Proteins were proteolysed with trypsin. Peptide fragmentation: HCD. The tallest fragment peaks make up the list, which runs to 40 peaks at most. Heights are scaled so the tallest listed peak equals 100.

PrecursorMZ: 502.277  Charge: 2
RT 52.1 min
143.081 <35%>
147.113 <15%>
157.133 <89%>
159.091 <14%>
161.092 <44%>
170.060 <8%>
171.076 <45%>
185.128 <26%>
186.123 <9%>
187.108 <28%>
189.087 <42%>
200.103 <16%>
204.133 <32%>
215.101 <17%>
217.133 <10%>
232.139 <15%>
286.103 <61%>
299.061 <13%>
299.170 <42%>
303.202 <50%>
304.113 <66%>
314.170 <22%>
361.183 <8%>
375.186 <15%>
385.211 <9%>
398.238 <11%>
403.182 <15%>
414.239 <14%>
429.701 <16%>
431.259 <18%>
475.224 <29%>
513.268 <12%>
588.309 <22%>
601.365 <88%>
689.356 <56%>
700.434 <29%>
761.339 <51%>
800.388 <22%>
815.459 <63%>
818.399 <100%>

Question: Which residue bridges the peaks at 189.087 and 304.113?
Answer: Observed difference: 115.026. Matching residue: aspartate (D). Residue mass: 115.027.

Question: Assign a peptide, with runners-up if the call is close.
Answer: STDVVAQVGK, 99%

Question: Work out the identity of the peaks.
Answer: y1 at 147.113, y2 at 204.133, y3 at 303.202, y4 at 431.259, y6 at 601.365, y7 at 700.434, y8 at 815.459, b2 at 189.087, b3 at 304.113, b4 at 403.182, y2-H2O at 186.123, y2-NH3 at 187.108, b2-H2O at 171.076, b3-H2O at 286.103, a2 at 161.092, a4 at 375.186, internal AQ at 200.103, internal DV at 215.101, internal VAQ at 299.170, internal DVV at 314.170, internal VVAQ at 398.238

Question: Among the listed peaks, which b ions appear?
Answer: b2, b3 and b4.